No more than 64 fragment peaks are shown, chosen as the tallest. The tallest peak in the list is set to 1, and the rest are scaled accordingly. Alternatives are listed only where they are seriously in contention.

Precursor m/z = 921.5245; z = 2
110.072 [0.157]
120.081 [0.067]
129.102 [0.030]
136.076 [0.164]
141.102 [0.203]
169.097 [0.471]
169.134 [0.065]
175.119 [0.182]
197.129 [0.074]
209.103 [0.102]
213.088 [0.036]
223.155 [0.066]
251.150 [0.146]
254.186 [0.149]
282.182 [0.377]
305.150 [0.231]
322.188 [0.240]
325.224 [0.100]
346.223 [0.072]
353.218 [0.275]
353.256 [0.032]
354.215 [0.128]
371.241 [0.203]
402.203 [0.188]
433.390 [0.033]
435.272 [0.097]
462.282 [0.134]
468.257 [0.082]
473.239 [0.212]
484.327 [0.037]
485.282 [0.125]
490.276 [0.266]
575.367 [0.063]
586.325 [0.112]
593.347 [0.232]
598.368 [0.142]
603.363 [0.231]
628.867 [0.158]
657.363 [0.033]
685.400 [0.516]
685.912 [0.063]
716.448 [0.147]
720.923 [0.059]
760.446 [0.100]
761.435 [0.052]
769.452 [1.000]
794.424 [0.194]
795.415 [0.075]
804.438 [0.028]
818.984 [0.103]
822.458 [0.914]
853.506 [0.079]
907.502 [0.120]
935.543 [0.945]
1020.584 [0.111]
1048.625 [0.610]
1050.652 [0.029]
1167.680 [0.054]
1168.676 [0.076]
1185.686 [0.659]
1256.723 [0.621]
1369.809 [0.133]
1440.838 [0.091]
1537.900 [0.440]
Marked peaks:
175.12  y1
371.24  y3
485.28  y4
598.37  y5
685.40  y6
822.46  y7
935.54  y8
1048.63  y9
1185.69  y10
593.35  y10^2
1256.72  y11
628.87  y11^2
1369.81  y12
1440.84  y13
720.92  y13^2
1537.90  y14
769.45  y14^2
818.98  y15^2
305.15  b2
402.20  b3
473.24  b4
586.33  b5
657.36  b6
794.42  b7
907.50  b8
1020.58  b9
354.22  y3-NH3
468.26  y4-NH3
1167.68  y10-H2O
760.45  y14-H2O^2
141.10  internal PA-CO
169.10  internal PA
169.13  internal VP-CO
197.13  internal VP
209.10  internal AH
223.16  internal HL-CO
251.15  internal HL
282.18  internal PAI
322.19  internal IAH
353.22  internal PAIA
435.27  internal IAHL
490.28  internal PAIAH
603.36  internal PAIAHL
110.07  imm. H
136.08  imm. Y
1168.68  y10-H2O+i
Candidate: [+42.0106]-YVPAIAHLIHSLNPVR [99%]
Modified residues: acetylation on the N-terminus; Chemical formula: C86H136N24O21; Intensity explained: 91%; Protein: Probable serine carboxypeptidase CPVL (CPVL, Q9H3G5); Position in protein: 209-224; Organism: Homo sapiens; Neutral mass: 1841.034 Da; Residues the ladder does not order: P14-V15

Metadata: The sample is from Homo sapiens. Digestion protease: trypsin. The peptide ions were fragmented by HCD.